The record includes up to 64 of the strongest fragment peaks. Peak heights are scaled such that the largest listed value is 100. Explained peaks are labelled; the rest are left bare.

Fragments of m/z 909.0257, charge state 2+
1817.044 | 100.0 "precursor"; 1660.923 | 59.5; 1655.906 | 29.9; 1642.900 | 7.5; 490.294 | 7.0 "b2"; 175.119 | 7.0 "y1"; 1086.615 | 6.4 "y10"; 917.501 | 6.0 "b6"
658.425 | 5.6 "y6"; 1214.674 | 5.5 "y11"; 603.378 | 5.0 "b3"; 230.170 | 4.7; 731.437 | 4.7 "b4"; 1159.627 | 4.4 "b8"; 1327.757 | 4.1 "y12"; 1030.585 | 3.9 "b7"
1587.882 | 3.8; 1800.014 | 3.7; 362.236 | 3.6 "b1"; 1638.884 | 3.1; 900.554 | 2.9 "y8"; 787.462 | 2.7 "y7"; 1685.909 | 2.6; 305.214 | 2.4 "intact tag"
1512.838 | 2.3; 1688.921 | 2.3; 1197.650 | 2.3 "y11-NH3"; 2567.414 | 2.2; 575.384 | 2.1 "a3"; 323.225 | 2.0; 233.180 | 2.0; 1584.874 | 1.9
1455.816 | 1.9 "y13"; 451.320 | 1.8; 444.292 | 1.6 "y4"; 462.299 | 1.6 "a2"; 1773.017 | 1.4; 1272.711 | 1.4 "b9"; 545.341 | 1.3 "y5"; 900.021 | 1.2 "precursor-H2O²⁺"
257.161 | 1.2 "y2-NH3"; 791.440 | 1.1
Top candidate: [+304.2071]-GQIQGEIELTGLVR
Confidence: 99%
Mass error: -0.6 ppm
Cleavages seen: 10 of 13
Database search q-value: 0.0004
Protein's organism: Python bivittatus
Measured neutral mass: 1816.037 Da
Stretches of unproven order: G5-E6, G11-V13

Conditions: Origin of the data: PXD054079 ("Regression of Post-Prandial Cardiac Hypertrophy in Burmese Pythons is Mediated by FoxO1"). Sample origin: Python bivittatus. Conditions of this sample: material: heart ventricle tissue; mixed: pooled feeding timepoints (TMT multiplex). Digestion enzyme: trypsin. Measurements were performed with Q Exactive HF-X as the instrument. Fragments with a clear isotope pattern were recalculated as singly charged ions.